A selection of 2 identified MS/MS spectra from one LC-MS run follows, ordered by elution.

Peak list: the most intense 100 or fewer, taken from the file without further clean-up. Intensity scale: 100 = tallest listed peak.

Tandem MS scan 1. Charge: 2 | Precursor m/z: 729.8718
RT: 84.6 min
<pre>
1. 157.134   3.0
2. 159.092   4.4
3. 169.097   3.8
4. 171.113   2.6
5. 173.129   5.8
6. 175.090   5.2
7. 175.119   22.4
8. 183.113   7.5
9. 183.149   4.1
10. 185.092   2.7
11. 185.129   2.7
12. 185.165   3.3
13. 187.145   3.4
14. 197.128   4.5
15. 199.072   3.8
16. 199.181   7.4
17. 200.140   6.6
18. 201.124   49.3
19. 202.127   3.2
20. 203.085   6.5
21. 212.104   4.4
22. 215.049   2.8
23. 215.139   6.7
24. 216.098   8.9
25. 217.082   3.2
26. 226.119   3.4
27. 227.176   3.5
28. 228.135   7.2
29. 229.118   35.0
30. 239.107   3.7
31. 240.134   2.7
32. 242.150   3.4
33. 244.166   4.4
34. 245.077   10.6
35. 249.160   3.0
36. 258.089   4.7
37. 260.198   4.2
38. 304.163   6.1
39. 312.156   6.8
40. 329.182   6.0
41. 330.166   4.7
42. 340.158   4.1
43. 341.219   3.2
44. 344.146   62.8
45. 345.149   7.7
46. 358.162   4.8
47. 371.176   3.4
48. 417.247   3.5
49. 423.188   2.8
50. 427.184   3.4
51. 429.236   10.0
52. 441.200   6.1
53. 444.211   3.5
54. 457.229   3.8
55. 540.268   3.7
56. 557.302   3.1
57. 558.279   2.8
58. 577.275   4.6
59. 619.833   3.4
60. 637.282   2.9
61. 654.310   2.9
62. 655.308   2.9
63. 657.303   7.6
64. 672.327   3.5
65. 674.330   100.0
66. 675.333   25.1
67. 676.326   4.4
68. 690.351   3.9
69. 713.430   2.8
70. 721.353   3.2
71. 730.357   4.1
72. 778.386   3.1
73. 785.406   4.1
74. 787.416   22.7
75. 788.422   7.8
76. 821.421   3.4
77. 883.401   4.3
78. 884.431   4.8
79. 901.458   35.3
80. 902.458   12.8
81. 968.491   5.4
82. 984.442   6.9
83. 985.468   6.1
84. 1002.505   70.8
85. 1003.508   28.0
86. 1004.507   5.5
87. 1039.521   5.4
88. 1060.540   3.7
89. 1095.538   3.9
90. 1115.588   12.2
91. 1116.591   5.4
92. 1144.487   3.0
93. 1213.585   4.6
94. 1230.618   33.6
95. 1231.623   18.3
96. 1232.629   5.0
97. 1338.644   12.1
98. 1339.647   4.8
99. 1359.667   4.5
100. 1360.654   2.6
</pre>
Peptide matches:
1) VEDITNLPC[Carbamidomethyl]IER (prob. 99%)
Bond coverage: 11 of 11
Fragment ions: 175.119 y1; 187.145 IT-CO internal; 197.128 IT-H2O internal; 200.140 NL-CO internal; 201.124 a2; 202.127 a2 iso1; 215.139 IT internal; 216.098 TN internal; 217.082 ED-CO internal; 228.135 NL internal; 229.118 b2; 245.077 ED internal; 258.089 PC[Carbamidomethyl] internal; 304.163 y2; 312.156 DIT-H2O internal; 329.182 ITN internal; 330.166 DIT internal; 344.146 b3; 345.149 b3 iso1; 358.162 EDI internal; 371.176 LPC[Carbamidomethyl] internal; 417.247 y3; 429.236 a4; 444.211 DITN internal; 457.229 b4; 540.268 b5-H2O; 558.279 b5; 577.275 y4; 654.310 b6-H2O; 657.303 y5-NH3; 672.327 b6; 674.330 y5; 675.333 y5 iso1; 721.353 parent-NH3++; 785.406 b7; 787.416 y6; 788.422 y6 iso1; 884.431 y7-NH3; 901.458 y7; 902.458 y7 iso1; 1002.505 y8; 1003.508 y8 iso1; 1004.507 y8 iso2; 1115.588 y9; 1116.591 y9 iso1; 1213.585 y10-NH3; 1230.618 y10; 1231.623 y10 iso1; 1232.629 y10 iso2; 1359.667 y11

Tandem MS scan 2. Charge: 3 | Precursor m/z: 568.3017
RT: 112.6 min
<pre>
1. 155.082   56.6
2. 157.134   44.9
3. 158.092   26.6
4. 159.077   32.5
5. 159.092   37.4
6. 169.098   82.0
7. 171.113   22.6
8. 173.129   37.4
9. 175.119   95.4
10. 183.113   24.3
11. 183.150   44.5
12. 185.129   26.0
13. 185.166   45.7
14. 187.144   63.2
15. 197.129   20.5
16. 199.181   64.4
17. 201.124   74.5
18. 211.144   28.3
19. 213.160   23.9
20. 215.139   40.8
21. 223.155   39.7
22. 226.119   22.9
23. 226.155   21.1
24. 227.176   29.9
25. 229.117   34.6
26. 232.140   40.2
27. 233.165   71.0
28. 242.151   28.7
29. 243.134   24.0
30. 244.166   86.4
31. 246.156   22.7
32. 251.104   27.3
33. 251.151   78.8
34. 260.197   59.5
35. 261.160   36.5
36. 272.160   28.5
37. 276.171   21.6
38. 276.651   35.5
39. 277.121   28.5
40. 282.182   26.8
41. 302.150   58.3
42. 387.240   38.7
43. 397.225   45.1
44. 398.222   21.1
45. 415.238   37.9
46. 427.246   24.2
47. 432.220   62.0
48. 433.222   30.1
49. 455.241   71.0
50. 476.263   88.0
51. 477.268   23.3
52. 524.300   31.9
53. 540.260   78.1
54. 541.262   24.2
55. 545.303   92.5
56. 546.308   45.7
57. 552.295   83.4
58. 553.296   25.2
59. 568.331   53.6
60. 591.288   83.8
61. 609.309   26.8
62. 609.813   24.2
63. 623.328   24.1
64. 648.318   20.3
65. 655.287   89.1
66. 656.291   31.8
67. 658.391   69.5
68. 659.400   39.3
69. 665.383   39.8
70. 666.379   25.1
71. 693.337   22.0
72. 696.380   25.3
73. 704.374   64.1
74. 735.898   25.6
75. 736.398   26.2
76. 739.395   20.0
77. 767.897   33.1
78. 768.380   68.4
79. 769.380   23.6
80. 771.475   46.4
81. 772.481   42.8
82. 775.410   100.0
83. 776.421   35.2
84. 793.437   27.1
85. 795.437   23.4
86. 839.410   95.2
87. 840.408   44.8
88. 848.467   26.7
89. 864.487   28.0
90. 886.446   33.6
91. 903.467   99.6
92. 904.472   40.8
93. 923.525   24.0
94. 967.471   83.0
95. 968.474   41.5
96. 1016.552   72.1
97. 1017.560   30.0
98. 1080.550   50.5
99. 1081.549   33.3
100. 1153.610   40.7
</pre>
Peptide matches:
1) APGFIHLQALDFM[Oxidation]AR (prob. 99%)
Bond coverage: 11 of 14
Fragment ions: 158.092 y1-NH3; 169.098 b2; 175.119 y1; 226.119 b3; 246.156 y2; 302.150 PGF internal; 398.222 FIH internal; 415.238 PGFI internal; 455.241 GFIH internal; 476.263 y4-CH4SO; 477.268 y4-CH4SO iso1; 540.260 y4; 541.262 y4 iso1; 552.295 PGFIH internal; 553.296 PGFIH internal iso1; 591.288 y5-CH4SO; 609.309 y10++; 609.813 y10++ iso1; 623.328 b6; 655.287 y5; 656.291 y5 iso1; 665.383 PGFIHL internal; 704.374 y6-CH4SO; 735.898 y13-CH4SO++; 736.398 y13-CH4SO++ iso1; 739.395 y12++; 767.897 y13++; 768.380 y6; 769.380 y6 iso1; 775.410 y7-CH4SO; 839.410 y7; 840.408 y7 iso1; 903.467 y8-CH4SO; 904.472 y8-CH4SO iso1; 967.471 y8; 968.474 y8 iso1; 1016.552 y9-CH4SO; 1017.560 y9-CH4SO iso1; 1080.550 y9; 1081.549 y9 iso1; 1153.610 y10-CH4SO

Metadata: The sample was digested using trypsin. Instrument for these spectra: Q Exactive.